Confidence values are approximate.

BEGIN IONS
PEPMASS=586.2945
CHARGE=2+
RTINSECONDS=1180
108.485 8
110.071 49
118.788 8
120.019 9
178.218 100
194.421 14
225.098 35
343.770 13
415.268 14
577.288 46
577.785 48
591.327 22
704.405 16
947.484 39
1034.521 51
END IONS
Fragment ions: y5 = 704.405 | y7 +QD = 947.484 | y8 +S = 1034.521 | b2 +HS = 225.098 | precursor-H2O^2 = 577.288 | precursor-NH3^2 = 577.785 | H immonium = 110.071
Top candidate: HSQDLSSK[+114.0429]R, probability 99%
Elemental formula: C46H78N18O18 | Theoretical neutral mass: 1170.5741 Da | Mass error: +0.3 ppm | Intensity explained: 60% | Cleavages seen: 3 of 8 | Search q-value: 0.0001 | Protein match: E3 ubiquitin-protein ligase RNF213 (RNF213, Q63HN8)

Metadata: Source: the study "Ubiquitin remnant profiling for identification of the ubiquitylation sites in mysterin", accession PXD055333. The sample material stems from Homo sapiens. Sample conditions: strain: HEK293T; material: cells; genotype: mysterin RING finger mutant (H4014N) overexpression; extract: K-ε-GG ubiquitin remnant peptide enrichment. Digestion enzyme: trypsin. These are HCD spectra acquired on Orbitrap Fusion Lumos.